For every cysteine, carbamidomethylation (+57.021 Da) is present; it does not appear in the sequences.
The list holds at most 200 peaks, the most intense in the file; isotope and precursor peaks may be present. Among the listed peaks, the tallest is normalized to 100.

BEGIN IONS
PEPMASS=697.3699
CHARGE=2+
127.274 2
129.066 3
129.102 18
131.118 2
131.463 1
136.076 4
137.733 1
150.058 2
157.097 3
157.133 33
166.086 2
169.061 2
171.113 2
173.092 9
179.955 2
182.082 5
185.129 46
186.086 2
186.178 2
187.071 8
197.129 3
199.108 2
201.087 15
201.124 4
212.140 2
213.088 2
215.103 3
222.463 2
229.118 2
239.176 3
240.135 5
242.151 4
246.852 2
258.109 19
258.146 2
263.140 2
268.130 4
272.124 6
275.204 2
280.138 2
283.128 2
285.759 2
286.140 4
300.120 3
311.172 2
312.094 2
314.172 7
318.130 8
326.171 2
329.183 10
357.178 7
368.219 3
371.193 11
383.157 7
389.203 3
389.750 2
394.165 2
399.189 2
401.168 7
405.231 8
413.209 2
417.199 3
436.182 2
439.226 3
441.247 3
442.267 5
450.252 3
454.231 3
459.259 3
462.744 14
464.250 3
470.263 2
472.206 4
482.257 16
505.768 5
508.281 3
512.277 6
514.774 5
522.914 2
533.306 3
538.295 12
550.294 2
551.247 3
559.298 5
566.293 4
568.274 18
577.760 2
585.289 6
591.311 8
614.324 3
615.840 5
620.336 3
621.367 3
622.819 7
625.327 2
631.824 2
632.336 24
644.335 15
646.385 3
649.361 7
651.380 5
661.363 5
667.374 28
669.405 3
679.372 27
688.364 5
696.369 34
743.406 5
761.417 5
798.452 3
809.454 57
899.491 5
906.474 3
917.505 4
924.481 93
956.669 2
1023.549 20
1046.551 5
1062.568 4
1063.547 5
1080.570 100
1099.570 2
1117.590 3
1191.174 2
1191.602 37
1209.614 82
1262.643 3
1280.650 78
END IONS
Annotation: [(182.08, "y1"), (283.13, "y2"), (568.27, "y4"), (809.45, "y6"), (405.23, "y6++"), (924.48, "y7"), (462.74, "y7++"), (1023.55, "y8"), (512.28, "y8++"), (1080.57, "y9"), (1209.61, "y10"), (1280.65, "y11"), (185.13, "b2"), (314.17, "b3"), (371.19, "b4"), (470.26, "b5"), (585.29, "b6"), (394.17, "y3-H2O"), (551.25, "y4-NH3"), (906.47, "y7-H2O"), (454.23, "y7-NH3++"), (1062.57, "y9-H2O"), (1063.55, "y9-NH3"), (1191.60, "y10-H2O"), (1262.64, "y11-H2O"), (631.82, "y11-H2O++"), (157.13, "a2"), (442.27, "a5"), (688.36, "parent-H2O++"), (129.10, "int. GV-CO"), (157.10, "int. GV"), (169.06, "int. EG-H2O"), (173.09, "int. AE-CO"), (187.07, "int. EG"), (201.09, "int. AE"), (201.12, "int. DI-CO"), (215.10, "int. VD"), (229.12, "int. DI"), (258.11, "int. AEG"), (268.13, "int. EGV-H2O"), (272.12, "int. GVD"), (286.14, "int. EGV"), (357.18, "int. AEGV"), (401.17, "int. EGVD"), (136.08, "Y immonium")]
Leading candidate: IAEGVDIKRETY - 99%
Chemical formula: C61H100N16O21; Theoretical neutral mass: 1392.7249 Da; Mass error: +0.3 ppm; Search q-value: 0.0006; Organism: Caenorhabditis elegans; Neutral mass: 1392.725 Da; Specificity: one end was not made by the enzyme; Order not shown by the fragments: I7-K8, R9-E10

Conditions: The biological material was derived from Caenorhabditis elegans. The protein sample was treated with chymotrypsin for digestion.